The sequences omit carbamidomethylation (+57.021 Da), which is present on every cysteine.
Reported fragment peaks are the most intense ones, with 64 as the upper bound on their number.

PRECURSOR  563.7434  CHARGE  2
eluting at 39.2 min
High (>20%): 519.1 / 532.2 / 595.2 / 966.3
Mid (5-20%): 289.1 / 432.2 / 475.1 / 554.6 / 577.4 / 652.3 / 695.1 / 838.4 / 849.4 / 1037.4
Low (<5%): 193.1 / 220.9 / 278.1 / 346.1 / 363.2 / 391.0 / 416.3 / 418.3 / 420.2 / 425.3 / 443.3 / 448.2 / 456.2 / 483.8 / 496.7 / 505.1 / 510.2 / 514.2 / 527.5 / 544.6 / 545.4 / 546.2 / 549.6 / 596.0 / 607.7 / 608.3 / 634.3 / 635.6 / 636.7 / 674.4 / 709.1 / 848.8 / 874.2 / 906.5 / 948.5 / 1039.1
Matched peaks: y4+ 289.1, y6+ +GE 475.1, y7+ +G 532.2, y10+ +PGY 849.4, b3+ +GYG 278.1, b5+ +PG 432.2, b6+ +Y 595.2, b7+ +G 652.3, b9+ +GE 838.4, b11+ +GA 966.3, b12+ +A 1037.4, prec-H2O++ 554.6
Candidate sequences:
1. GYGPGYGGEGAAA	99%
PTMs: none
Molecular formula: C49H67N13O18
Monoisotopic mass: 1125.4727 Da
Error: -0.4 ppm
Matched intensity: 73%
Protein match: Major ampullate spidroin 3B variant 1 (MaSp3B1, A0A8X6QY90)
Taxon: Nephila pilipes
Order not shown by the fragments: G1-G3, P4-G5, G8-E9, G10-A11

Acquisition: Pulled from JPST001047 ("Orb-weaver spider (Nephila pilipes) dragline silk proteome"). The sample was prepared from Nephila pilipes. Experimental condition: material: dragline silk. Enzymatic digestion was performed using trypsin. What were the spectra measured on? LTQ Orbitrap. MS2 resolution: low (0.5 m/z tolerance).